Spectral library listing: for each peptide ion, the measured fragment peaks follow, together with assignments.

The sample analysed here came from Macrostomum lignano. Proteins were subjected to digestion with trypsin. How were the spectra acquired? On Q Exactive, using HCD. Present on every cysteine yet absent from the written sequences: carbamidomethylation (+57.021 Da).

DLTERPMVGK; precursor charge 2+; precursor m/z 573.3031
101.072 9
102.056 9 immonium E
104.071 15
104.108 15
110.072 21
112.087 5 immonium R-NH3
115.087 6
120.081 8
122.081 83
129.066 5
129.102 80 y1-H2O
130.086 25 y1-NH3
134.993 9
136.076 12
141.102 8
143.082 6
147.113 31 y1
157.134 4
158.092 6
169.098 5
171.113 4
173.092 5
173.129 8
175.119 34
177.004 7
183.113 6
184.073 21
185.128 5
186.124 12 y2-H2O
187.108 6 y2-NH3
187.144 9
195.015 29
197.010 5
197.129 5
201.088 5
201.124 100 a2
204.135 39 y2
209.030 12
210.025 8
211.163 10
215.139 8
225.025 10
226.119 6
227.041 21
228.134 4
229.118 16 b2
260.197 6
303.203 7 y3
459.247 10 y8²⁺
515.790 7 y9²⁺
531.295 6 y5
555.134 17
615.311 10 b5
687.398 7 y6
728.369 7
789.391 5
815.409 7 a7
816.444 12 y7
843.403 12 b7
914.478 16 a8
917.489 34 y8
942.472 10 b8
999.495 9 b9
1018.527 5
Certainty: 99%

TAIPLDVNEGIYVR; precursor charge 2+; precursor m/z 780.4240
101.071 9
110.071 6
120.081 12
129.102 8
133.043 5
136.075 10 immonium Y
145.097 63 a2
147.113 4
157.134 46
159.092 5
169.133 5
173.092 71 b2
173.127 4
175.119 39 y1
183.149 86
185.129 45
187.108 5
199.181 20
201.124 4
209.201 4
209.211 100
211.145 28
215.140 4
216.097 7
227.175 5
229.118 4
241.154 8
246.156 5
253.190 13
257.161 6 y2-NH3
260.104 4
268.165 5 b3-H2O
274.121 4
274.187 9 y2
276.065 4
286.176 7 b3
298.213 34
326.171 58 internal-PLD
329.181 6
383.227 4 b4
397.245 15
405.107 7
416.261 7
425.239 10 internal-PLDV
437.249 9 y3
458.242 4
504.175 4
517.308 7
579.321 4
607.358 22 y5
637.838 14 y11²⁺
638.344 15 y11²⁺ 13C
645.368 7
736.397 11 y6
744.438 6
791.358 4
850.442 25 y7
873.475 10
949.512 19 y8
988.500 11
1064.539 32 y9
1148.539 16
1177.622 12 y10
1274.674 34 y11
Certainty: 99%

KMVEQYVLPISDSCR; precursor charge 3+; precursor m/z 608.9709
101.071 5 immonium Q
106.248 5
111.628 4
120.081 28
129.103 27
130.087 5
136.076 90 immonium Y
144.943 4
158.092 7 y1-NH3
166.086 12
171.113 5
174.463 5
175.119 25 y1
183.141 7
183.150 94 internal-LP-CO
197.128 6
197.165 8
199.181 18
201.124 14 internal-IS
210.495 17
210.503 27
210.515 60
210.531 6
211.145 29 internal-LP
227.175 7
229.118 9 internal-VE
258.109 7 internal-EQ
258.423 5
263.139 7 internal-YV
272.478 4
292.130 5 internal-QY
298.176 7 internal-PIS
304.292 4
318.122 6 y2-NH3
357.176 8 internal-VEQ
359.212 8 b3
364.149 5
376.188 11
385.365 5
413.201 8 internal-PISD
417.693 27 y7²⁺
422.182 58 y3
461.807 4
505.284 5
520.242 11 internal-VEQY
537.208 15 y4
537.259 5
599.846 5
616.314 29 b5
624.241 93 y5
693.054 5
737.324 31 y6
755.438 6
761.363 5 b6-H2O
762.352 5 b6-NH3
779.378 34 b6
817.356 5 y7-NH3
834.379 100 y7
878.441 27 b7
947.459 11 y8
991.521 10 b8
1376.005 5
1522.861 6
1716.025 5
Certainty: 99%

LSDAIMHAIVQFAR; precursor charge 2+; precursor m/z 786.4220
101.072 22 immonium Q
102.055 11
104.053 11 immonium M
110.072 77 immonium H
120.081 97 immonium F
129.066 12
129.102 74
130.065 10
130.086 9
133.043 13
136.076 51
141.102 11
143.118 33
157.133 14 internal-AI-CO
158.092 12 y1-NH3
159.092 29
169.097 11
169.134 11
171.113 13
173.129 22 a2
175.119 49 y1
183.112 13 b2-H2O
183.149 18
185.128 14 internal-AI
185.165 9 internal-IV-CO
187.071 18 internal-DA
197.128 14
199.181 25
201.124 38 b2
209.104 20 internal-HA
211.144 15
213.087 10
213.160 10 internal-IV
215.139 12
227.175 9
228.134 11 internal-VQ
229.118 14
233.165 13
243.133 10
251.102 12
258.108 12
269.107 25 internal-MH
274.104 41 internal-SDA
298.140 39 b3-H2O
304.263 15
316.150 67 b3
340.144 13 internal-MHA
359.193 34 a4
369.177 12 b4-H2O
387.188 100 b4
393.223 11 y3
471.269 43 y8²⁺
500.270 16 b5
521.282 12 y4
536.794 9 y9²⁺
537.293 9 y9²⁺ 13C
620.350 29 y5
733.435 40 y6
750.418 9
804.474 69 y7
941.533 72 y8
972.513 14
973.517 31
1072.573 52 y9
Certainty: 99%

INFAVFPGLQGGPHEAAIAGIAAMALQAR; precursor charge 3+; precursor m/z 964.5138
101.071 10 immonium Q
110.072 16 immonium H
120.081 68 immonium F
129.102 30
136.076 22
143.118 11 internal-AV-CO
155.081 9 internal-PG
159.092 24
171.113 9 internal-AV
175.119 26 y1
179.049 17
183.113 18
183.149 9
185.165 8
197.128 8
199.180 9
200.103 9 internal-QA
200.139 10 a2
211.108 17 b2-NH3
211.144 8
213.087 11
219.113 23 internal-FA
226.119 33
228.135 100 b2
234.124 12 internal-NF-CO
242.150 13 internal-LQ
243.133 8
246.155 8 y2
262.119 33 internal-NF
273.159 8
292.133 14
312.155 12
316.128 8
318.181 20 internal-FAV
330.180 9
333.156 51 internal-NFA
339.202 10
355.232 9 internal-IAGI
374.214 9 y3
375.203 60 b3
396.224 13 internal-PGLQ
401.217 16 internal-VFPG
415.196 9
429.213 14 b4-NH3
432.225 31 internal-NFAV
446.240 30 b4
487.298 9 y4
545.306 9 b5
558.334 8 y5
750.800 13
760.416 15 y7
831.453 19 y8
873.421 10
1001.557 20 y10
1012.581 18
1072.593 25 y11
1100.587 60 y23²⁺
1159.647 12
1174.126 19 y24²⁺
1174.625 46 y24²⁺ 13C
1185.682 13 y12
1256.721 11 y13
1327.751 18 y14
1329.741 9
Certainty: 99%